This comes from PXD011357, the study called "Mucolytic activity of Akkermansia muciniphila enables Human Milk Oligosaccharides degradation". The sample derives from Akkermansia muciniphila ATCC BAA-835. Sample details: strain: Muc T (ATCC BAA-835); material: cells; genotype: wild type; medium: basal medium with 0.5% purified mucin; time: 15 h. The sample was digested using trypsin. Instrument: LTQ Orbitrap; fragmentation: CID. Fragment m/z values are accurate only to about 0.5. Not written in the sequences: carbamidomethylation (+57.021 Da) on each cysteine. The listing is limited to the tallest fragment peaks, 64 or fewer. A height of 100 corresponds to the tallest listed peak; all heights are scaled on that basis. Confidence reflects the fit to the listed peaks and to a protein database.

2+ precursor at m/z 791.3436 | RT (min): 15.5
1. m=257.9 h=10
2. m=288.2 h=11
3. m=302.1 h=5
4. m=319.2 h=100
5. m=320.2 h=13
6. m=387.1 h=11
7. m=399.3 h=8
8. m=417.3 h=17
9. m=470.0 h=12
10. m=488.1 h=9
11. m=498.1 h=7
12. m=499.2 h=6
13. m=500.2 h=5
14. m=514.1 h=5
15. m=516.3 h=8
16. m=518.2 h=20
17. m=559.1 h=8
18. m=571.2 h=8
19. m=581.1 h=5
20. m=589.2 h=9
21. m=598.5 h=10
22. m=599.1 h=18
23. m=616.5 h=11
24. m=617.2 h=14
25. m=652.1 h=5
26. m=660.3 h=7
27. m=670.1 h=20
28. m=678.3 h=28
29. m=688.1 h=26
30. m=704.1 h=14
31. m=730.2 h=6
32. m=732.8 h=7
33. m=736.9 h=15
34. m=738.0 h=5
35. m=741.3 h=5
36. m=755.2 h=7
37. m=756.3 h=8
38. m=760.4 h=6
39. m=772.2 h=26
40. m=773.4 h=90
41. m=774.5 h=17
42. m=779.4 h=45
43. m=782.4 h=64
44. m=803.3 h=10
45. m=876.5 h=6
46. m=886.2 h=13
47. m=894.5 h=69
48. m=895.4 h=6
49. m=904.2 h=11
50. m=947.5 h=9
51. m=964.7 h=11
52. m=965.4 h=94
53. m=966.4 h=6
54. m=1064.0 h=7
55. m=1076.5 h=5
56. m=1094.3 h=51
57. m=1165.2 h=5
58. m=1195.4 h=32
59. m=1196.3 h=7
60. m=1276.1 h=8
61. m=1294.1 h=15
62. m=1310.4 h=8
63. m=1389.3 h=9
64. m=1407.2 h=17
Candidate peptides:
- VGDDTEADTCTEIR (0.99)
Modified residues: only the fixed ones; Elemental formula: C61H100N18O29S; Mass error: +6.5 ppm; Taxon: Akkermansia muciniphila; Measured neutral mass: 1580.673 Da; Order taken from the database: V1-D3, I13-R14
Fragment assignments: 288.2: y2, 417.3: y3, 518.2: y4, 678.3: y5, 779.4: y6, 894.5: y7, 965.4: y8, 1094.3: y9, 1195.4: y10, 598.5: y10++, 1310.4: y11, 387.1: b4, 488.1: b5, 617.2: b6, 688.1: b7, 803.3: b8, 904.2: b9, 1165.2: b11, 399.3: y3-H2O, 1076.5: y9-H2O, 732.8: y13-H2O++, 470.0: b5-H2O, 599.1: b6-H2O, 670.1: b7-H2O, 886.2: b9-H2O, 589.2: a6 or y10-H2O++, 782.4: p-H2O++, 895.4: y7 13C, 966.4: y8 13C, 1196.3: y10 13C